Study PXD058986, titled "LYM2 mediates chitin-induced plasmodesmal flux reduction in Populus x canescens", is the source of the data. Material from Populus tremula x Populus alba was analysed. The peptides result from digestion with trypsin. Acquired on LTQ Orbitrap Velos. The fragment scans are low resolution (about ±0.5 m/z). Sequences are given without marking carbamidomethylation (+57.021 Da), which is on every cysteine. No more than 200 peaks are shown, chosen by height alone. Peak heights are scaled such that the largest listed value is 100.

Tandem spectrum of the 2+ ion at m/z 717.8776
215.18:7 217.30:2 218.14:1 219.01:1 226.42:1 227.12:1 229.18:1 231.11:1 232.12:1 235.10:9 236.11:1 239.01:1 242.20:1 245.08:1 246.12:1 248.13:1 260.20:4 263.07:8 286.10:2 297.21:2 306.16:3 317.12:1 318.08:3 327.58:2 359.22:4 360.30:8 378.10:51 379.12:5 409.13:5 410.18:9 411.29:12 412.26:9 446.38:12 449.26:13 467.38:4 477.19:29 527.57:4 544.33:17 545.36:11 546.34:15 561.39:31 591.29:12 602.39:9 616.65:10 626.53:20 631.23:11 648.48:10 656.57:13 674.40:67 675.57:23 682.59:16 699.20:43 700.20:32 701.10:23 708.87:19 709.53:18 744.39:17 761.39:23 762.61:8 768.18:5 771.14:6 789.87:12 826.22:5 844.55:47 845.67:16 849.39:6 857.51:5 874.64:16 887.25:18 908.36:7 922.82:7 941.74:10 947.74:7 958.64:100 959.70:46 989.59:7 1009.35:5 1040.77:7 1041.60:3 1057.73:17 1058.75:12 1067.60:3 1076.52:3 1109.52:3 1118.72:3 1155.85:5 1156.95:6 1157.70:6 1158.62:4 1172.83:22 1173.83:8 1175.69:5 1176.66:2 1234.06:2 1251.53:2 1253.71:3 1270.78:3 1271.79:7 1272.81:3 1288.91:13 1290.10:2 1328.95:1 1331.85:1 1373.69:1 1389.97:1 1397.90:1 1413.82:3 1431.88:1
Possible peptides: {"DFDVNGILDSVIK": "99%"}
Modifications: none | Elemental formula: C64H103N15O22 | Theoretical neutral mass: 1433.7402 Da | Share of listed intensity explained: 63% | Bond coverage: 11 of 12 | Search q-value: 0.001 | Precursor neutral mass: 1433.741 Da | Peptide ends: one end was not made by the enzyme
Assignments: 235.10 a2; 260.20 y2; 263.07 b2; 359.22 y3; 360.30 b3-H2O; 378.10 b3; 379.12 b3 isotope; 446.38 y4; 449.26 a4; 477.19 b4; 544.33 y5-NH3; 561.39 y5; 591.29 b5; 631.23 b6-NH3; 648.48 b6; 674.40 y6; 675.57 y6 isotope; 708.87 prec-H2O^2+; 744.39 b7-NH3; 761.39 b7; 844.55 y8; 845.67 y8 isotope; 857.51 b8-NH3; 874.64 b8; 958.64 y9; 959.70 y9 isotope; 989.59 b9; 1040.77 y10-NH3; 1041.60 y10-NH3 isotope; 1057.73 y10; 1058.75 y10 isotope; 1076.52 b10; 1157.70 b11-H2O; 1172.83 y11; 1173.83 y11 isotope; 1175.69 b11; 1176.66 b11 isotope; 1270.78 b12-H2O; 1271.79 b12-NH3; 1272.81 b12-NH3 isotope; 1288.91 b12; 1290.10 b12 isotope